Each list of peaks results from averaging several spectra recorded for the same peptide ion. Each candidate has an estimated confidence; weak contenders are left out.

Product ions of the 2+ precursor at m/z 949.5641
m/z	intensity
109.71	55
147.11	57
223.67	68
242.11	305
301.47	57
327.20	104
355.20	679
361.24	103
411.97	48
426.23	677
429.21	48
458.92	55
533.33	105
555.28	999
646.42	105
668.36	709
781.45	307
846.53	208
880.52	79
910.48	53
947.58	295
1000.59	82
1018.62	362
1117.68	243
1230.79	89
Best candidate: (+27.99)-NVLAELLVATSLLTATLK
Confidence in the match: 99%
Competing matches: n/a
Modifications: formylation on the N-terminus
Elemental formula: C86H152N20O27
Bond coverage: 13 of 17
Protein: 33 kDa chaperonin (hslO, P0A6Y5)
Residues: 43-60
Species: Escherichia coli
Matched peaks: y1+ 147.11 | y3+ 361.24 | y5+ 533.33 | y6+ 646.42 | y8+ 846.53 | y9+ 947.58 | y10+ 1018.62 | y11+ 1117.68 | y12+ 1230.79 | b2+ 242.11 | b3+ 355.20 | b4+ 426.23 | b5+ 555.28 | b6+ 668.36 | b7+ 781.45 | b8+ 880.52 | y10-H2O+ 1000.59 | a3+ 327.20

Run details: The sample was obtained from Escherichia coli. Fragmentation used: HCD.